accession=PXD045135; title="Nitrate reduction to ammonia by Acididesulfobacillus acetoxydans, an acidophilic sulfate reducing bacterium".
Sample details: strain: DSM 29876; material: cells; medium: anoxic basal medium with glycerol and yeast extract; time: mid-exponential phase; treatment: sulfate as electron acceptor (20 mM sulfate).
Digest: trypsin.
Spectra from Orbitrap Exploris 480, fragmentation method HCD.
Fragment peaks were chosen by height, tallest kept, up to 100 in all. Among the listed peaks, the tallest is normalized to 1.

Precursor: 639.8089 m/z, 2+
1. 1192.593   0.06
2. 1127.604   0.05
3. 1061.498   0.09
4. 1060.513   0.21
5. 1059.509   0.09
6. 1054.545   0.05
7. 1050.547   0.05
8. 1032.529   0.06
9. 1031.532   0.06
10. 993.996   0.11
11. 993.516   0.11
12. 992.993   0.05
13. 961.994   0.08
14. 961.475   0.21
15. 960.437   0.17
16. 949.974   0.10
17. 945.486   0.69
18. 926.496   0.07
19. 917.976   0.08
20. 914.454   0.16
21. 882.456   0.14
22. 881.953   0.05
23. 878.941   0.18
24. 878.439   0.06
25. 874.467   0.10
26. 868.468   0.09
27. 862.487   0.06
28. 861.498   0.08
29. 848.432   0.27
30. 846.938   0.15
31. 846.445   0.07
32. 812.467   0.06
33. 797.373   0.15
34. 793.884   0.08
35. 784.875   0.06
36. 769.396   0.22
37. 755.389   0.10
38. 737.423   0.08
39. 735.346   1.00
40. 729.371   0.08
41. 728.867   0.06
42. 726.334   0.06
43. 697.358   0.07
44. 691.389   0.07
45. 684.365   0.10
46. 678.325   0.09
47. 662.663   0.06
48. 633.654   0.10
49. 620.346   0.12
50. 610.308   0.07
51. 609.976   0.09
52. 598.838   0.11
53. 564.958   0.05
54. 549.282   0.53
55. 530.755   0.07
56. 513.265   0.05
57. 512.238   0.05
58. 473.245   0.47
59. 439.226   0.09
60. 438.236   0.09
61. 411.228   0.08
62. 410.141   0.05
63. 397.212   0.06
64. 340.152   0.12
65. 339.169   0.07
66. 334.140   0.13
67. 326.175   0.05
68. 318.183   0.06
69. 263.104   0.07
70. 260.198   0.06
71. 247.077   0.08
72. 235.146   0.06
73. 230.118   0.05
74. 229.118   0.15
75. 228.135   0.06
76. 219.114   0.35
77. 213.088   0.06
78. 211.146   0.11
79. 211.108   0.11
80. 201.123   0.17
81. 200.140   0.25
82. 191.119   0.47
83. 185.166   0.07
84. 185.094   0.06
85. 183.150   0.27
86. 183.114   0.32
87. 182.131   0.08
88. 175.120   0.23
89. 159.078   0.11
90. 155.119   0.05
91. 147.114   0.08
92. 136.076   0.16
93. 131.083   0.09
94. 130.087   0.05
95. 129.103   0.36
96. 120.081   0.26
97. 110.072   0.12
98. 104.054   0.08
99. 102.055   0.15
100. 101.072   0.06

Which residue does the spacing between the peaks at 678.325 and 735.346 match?
That is a gap of 57.021, so it matches glycine (G) (residue mass 57.021).

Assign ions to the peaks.
y1 +R: 175.120
y4 +PNY: 549.282
y5 +E: 678.325
y6 +G: 735.346
y7 +I: 848.432
y8 +P: 945.486
y8++: 473.245
y9 +D: 1060.513
y9++: 530.755
b2 +AF: 219.114
b3 +D: 334.140
a2: 191.119
int. DPI: 326.175
int. PIGE: 397.212
immonium E: 102.055
immonium F: 120.081
immonium Y: 136.076

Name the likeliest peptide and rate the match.
1. AFDPIGEPNYR | good
Probable co-eluting peptide: AFVYAYEESAK, charge 2, m/z 639.31; its peaks: y1 147.114, b3 318.183, y6 726.334, y7 797.373, y8 960.437, y9 1059.509